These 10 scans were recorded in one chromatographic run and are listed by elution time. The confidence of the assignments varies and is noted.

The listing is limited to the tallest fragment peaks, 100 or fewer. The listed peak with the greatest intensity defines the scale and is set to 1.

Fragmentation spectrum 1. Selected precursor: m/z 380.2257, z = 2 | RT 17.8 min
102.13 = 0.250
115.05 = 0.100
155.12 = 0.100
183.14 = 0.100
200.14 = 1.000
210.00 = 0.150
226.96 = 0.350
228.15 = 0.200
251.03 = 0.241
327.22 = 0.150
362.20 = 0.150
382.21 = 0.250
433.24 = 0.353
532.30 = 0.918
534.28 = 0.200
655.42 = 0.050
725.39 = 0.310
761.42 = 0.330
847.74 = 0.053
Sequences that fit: {"NLVAQSK": "70%"}
What each peak is: 362.20 -> y3 | 433.24 -> y4 | 532.30 -> y5 | 200.14 -> a2

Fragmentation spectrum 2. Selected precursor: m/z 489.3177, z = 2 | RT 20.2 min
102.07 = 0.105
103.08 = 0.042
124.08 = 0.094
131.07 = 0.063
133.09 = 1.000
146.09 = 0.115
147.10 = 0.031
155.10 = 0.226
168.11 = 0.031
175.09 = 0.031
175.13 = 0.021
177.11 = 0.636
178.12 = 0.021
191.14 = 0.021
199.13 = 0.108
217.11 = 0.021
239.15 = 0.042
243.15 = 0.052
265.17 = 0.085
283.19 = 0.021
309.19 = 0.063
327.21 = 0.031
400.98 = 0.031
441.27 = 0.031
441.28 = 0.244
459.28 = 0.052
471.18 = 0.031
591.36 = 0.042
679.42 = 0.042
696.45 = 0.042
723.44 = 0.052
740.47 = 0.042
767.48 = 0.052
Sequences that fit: none found

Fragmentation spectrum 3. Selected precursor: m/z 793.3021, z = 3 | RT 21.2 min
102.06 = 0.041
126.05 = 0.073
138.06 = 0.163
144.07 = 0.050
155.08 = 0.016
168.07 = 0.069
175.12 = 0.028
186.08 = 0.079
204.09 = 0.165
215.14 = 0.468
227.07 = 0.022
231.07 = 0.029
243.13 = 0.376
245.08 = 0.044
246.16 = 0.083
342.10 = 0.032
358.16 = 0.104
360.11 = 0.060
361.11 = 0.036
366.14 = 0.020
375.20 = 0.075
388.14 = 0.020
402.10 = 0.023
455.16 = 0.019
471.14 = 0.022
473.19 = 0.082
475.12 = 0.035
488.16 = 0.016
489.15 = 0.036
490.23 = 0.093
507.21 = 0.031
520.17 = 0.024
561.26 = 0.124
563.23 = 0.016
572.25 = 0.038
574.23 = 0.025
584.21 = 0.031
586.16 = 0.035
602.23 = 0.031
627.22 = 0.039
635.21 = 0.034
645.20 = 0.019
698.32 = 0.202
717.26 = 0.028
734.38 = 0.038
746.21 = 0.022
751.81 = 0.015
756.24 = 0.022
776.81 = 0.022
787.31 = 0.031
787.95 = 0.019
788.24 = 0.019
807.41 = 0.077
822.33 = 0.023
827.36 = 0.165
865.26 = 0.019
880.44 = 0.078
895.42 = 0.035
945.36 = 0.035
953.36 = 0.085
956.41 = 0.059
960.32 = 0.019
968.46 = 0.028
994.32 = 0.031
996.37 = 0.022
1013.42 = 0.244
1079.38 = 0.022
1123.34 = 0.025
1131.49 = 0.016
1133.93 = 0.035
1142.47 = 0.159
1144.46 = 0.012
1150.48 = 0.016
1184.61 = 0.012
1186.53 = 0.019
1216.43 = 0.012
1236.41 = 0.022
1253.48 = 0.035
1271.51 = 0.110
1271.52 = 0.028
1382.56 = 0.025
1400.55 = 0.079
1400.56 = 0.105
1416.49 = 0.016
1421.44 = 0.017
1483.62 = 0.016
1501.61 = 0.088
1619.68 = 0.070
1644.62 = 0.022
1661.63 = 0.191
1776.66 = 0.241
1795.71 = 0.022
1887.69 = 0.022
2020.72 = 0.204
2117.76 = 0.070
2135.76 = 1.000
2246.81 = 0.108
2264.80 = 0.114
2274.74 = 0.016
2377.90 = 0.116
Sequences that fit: unassigned

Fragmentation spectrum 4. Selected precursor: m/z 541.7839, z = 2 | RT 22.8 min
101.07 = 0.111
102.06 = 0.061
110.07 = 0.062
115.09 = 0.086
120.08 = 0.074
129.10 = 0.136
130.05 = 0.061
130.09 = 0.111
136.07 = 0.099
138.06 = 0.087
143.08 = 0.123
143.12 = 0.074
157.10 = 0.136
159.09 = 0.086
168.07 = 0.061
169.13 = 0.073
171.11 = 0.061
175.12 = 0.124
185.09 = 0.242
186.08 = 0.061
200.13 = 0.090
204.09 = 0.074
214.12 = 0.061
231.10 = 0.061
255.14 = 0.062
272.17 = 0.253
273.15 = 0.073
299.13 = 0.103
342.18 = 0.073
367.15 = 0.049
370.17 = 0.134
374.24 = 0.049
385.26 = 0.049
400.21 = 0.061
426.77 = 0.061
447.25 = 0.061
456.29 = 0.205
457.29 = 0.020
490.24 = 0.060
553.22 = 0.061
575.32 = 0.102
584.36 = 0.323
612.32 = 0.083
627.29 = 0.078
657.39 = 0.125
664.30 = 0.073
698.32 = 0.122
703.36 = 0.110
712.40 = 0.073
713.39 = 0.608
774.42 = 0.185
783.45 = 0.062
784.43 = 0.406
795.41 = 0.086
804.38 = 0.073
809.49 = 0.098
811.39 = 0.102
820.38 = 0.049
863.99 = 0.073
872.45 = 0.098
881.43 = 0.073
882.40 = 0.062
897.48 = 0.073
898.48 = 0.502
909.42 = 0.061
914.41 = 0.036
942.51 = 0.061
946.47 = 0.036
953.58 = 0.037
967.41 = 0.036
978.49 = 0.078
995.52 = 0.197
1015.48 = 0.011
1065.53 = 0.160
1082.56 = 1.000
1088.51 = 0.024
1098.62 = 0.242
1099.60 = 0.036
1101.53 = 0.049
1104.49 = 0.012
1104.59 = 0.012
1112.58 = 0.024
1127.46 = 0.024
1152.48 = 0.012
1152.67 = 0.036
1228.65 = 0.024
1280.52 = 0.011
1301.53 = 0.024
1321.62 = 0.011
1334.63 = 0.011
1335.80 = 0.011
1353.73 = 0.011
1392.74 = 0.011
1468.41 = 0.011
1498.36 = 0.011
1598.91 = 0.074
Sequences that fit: {"NALSPGSSPPR": "70%"}
What each peak is: 175.12 -> y1 | 272.17 -> y2 | 897.48 -> y9 | 811.39 -> b9 | 255.14 -> y2-NH3 | 1082.56 -> prec

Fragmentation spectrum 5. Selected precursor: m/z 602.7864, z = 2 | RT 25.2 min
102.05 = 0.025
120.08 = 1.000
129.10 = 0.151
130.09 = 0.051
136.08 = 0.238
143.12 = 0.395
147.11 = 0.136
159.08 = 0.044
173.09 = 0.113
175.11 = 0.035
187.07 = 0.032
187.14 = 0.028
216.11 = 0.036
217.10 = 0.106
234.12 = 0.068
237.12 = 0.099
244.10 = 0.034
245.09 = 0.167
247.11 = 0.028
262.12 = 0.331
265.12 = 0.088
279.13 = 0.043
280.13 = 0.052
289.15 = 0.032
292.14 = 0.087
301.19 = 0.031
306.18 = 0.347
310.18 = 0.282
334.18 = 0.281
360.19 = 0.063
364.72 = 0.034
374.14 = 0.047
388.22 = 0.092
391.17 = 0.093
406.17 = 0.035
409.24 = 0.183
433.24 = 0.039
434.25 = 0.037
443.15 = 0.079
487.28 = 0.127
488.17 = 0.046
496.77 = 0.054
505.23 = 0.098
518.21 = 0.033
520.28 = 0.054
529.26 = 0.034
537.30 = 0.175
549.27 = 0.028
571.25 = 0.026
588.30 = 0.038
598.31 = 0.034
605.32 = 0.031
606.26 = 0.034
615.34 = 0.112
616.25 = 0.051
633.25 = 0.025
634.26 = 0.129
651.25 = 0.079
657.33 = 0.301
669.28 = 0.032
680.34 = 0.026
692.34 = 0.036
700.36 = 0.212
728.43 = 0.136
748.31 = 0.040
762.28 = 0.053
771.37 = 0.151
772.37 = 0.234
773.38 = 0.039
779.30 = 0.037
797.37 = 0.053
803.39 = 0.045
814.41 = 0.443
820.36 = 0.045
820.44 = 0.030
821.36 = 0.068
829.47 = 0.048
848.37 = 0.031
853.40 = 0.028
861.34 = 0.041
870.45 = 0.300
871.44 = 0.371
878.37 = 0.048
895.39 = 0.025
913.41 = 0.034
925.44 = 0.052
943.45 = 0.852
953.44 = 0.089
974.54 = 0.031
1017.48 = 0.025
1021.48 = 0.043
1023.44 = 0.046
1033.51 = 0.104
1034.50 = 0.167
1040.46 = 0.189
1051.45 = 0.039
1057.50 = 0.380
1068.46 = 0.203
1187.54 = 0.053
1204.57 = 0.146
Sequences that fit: {"FNENYQVYK": "99%"}
Modified residues: none
Monoisotopic mass: 1203.5560 Da
Precursor mass error: +1.8 ppm
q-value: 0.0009
What each peak is: 147.11 -> y1 | 310.18 -> y2 | 409.24 -> y3 | 537.30 -> y4 | 700.36 -> y5 | 814.41 -> y6 | 943.45 -> y7 | 1057.50 -> y8 | 262.12 -> b2 | 391.17 -> b3 | 895.39 -> b7 | 129.10 -> y1-H2O | 520.28 -> y4-NH3 | 925.44 -> y7-H2O | 245.09 -> b2-NH3 | 374.14 -> b3-NH3 | 488.17 -> b4-NH3 | 651.25 -> b5-NH3 | 779.30 -> b6-NH3 | 878.37 -> b7-NH3 | 1040.46 -> b8-H2O | 234.12 -> a2 | 1204.57 -> prec | 244.10 -> int NE | 406.17 -> int NYQ | 505.23 -> int NYQV | 102.05 -> imm(E) | 120.08 -> imm(F) | 136.08 -> imm(Y)

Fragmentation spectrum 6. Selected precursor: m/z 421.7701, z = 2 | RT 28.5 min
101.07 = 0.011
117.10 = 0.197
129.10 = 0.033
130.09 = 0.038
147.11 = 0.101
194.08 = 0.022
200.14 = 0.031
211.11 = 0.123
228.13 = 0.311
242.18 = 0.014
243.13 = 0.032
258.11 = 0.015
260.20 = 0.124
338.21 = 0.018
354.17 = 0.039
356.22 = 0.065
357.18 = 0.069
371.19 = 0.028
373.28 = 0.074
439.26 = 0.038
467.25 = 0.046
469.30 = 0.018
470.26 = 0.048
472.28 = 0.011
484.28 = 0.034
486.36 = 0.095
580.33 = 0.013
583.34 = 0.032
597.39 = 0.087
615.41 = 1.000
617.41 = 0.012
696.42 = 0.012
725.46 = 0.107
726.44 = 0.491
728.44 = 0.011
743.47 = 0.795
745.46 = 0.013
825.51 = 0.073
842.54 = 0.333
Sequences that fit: {"VQELLLK": "98%"}
Modified residues: none
Monoisotopic mass: 841.5273 Da
Precursor mass error: -2.0 ppm
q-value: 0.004
What each peak is: 147.11 -> y1 | 260.20 -> y2 | 373.28 -> y3 | 486.36 -> y4 | 615.41 -> y5 | 743.47 -> y6 | 228.13 -> b2 | 357.18 -> b3 | 470.26 -> b4 | 583.34 -> b5 | 129.10 -> y1-H2O | 130.09 -> y1-NH3 | 242.18 -> y2-H2O | 725.46 -> y6-H2O | 726.44 -> y6-NH3 | 211.11 -> b2-NH3 | 200.14 -> a2 | 842.54 -> prec | 243.13 -> int EL | 258.11 -> int QE | 338.21 -> int ELL-H2O | 356.22 -> int ELL | 371.19 -> int QEL | 469.30 -> int ELLL | 484.28 -> int QELL | 101.07 -> imm(Q)

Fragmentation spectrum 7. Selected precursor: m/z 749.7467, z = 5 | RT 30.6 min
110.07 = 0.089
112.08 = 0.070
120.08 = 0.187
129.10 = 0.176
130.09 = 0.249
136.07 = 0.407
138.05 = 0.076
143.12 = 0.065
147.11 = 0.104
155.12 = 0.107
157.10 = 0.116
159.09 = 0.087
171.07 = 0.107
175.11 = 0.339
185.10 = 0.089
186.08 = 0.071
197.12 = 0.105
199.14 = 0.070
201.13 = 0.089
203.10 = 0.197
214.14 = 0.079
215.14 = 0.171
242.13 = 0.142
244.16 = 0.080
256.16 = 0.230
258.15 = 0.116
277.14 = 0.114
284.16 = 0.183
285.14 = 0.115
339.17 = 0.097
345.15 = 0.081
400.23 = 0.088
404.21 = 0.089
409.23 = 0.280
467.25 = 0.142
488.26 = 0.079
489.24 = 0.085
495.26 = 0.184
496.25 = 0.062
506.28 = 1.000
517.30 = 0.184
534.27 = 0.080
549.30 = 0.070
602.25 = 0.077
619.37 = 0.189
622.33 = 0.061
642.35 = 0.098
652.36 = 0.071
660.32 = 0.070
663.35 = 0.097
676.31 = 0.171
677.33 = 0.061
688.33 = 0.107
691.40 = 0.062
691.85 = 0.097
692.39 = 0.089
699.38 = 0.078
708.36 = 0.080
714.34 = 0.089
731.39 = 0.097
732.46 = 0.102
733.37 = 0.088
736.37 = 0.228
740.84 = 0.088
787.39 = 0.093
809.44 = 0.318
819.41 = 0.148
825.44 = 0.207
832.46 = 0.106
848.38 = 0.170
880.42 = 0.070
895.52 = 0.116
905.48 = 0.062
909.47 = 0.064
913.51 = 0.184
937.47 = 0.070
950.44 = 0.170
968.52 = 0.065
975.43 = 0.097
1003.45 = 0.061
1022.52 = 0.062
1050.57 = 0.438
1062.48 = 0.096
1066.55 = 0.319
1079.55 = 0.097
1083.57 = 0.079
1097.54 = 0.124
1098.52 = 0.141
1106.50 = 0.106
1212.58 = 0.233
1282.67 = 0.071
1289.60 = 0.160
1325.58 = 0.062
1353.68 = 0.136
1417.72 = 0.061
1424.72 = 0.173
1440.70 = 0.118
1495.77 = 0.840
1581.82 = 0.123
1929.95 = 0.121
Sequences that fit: not identified

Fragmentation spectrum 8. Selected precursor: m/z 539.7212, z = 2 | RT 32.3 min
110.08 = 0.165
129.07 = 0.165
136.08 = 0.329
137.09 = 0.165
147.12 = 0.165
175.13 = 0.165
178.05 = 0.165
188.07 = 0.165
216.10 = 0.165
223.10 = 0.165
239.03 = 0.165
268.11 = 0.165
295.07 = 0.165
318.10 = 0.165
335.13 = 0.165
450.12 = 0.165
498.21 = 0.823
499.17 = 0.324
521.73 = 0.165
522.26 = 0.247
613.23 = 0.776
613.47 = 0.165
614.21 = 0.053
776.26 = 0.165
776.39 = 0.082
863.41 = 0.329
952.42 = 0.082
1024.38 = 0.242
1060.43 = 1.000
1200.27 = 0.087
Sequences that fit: {"QSSYDYC(cam)R": "75%"}
What each peak is: 498.21 -> y3 | 613.23 -> y4 | 216.10 -> b2

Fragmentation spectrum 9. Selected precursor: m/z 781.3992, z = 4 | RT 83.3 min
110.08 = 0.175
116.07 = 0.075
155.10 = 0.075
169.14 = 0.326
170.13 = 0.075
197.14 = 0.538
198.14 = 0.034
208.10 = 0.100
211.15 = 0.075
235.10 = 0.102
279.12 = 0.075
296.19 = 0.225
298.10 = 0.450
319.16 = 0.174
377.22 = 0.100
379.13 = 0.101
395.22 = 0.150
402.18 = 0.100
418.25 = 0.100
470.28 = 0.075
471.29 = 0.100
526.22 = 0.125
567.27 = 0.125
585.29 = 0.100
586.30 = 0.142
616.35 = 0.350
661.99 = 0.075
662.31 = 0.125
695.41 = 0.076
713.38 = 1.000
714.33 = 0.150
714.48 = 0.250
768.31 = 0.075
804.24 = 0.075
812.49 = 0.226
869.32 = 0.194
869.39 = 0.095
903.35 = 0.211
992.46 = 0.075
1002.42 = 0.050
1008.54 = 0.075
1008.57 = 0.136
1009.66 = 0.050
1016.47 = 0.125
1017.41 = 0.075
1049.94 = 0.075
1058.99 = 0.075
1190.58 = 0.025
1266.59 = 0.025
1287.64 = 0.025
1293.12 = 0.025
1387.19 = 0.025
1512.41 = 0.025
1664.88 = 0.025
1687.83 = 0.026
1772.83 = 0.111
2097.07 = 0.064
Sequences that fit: {"HC(cam)VEYDVIVPHHVDAETLPVVPPTVGDK": "90%"}
Modified residues: carbamidomethylation on C2
Monoisotopic mass: 3121.5543 Da
Precursor mass error: +4.3 ppm
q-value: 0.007
What each peak is: 319.16 -> y3 | 418.25 -> y4 | 616.35 -> y6 | 713.38 -> y7 | 1008.57 -> y10 | 298.10 -> b2 | 526.22 -> b4 | 903.35 -> b7 | 1016.47 -> b8 | 992.46 -> b17-H2O++ | 567.27 -> int PPTVGD

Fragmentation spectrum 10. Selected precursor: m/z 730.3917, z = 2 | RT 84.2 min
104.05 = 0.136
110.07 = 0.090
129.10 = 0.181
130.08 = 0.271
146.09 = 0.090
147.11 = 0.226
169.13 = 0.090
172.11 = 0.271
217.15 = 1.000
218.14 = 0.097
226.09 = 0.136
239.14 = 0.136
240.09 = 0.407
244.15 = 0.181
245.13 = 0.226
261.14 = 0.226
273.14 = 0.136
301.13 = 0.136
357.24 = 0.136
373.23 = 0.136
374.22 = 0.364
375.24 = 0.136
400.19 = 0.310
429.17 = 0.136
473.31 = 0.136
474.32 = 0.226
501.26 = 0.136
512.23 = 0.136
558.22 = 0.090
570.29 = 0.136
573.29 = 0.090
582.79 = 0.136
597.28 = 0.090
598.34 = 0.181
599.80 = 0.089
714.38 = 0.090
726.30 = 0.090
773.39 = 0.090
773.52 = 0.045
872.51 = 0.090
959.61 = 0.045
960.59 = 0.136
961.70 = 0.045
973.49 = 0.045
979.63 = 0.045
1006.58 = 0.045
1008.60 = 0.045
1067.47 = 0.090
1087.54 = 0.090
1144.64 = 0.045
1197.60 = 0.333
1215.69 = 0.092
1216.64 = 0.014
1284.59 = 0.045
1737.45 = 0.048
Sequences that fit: {"MLQQSVNWVLNK": "90%"}
Modified residues: none
Monoisotopic mass: 1458.7653 Da
Precursor mass error: +2.4 ppm
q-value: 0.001
What each peak is: 147.11 -> y1 | 473.31 -> y4 | 872.51 -> y7 | 1215.69 -> y10 | 245.13 -> b2 | 501.26 -> b4 | 129.10 -> y1-H2O | 130.08 -> y1-NH3 | 1197.60 -> y10-H2O | 599.80 -> y10-NH3++ | 570.29 -> b5-H2O | 217.15 -> a2 | 104.05 -> imm(M)

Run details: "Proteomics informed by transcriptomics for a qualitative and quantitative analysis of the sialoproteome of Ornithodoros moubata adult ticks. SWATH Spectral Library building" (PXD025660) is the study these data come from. The sample under study is from Ornithodoros moubata. Sample details: material: saliva; time: adult, newly moulted, 4 months old; treatment: pilocarpine-stimulated salivation. For digestion, trypsin was used. The mass spectrometer was TripleTOF 6600.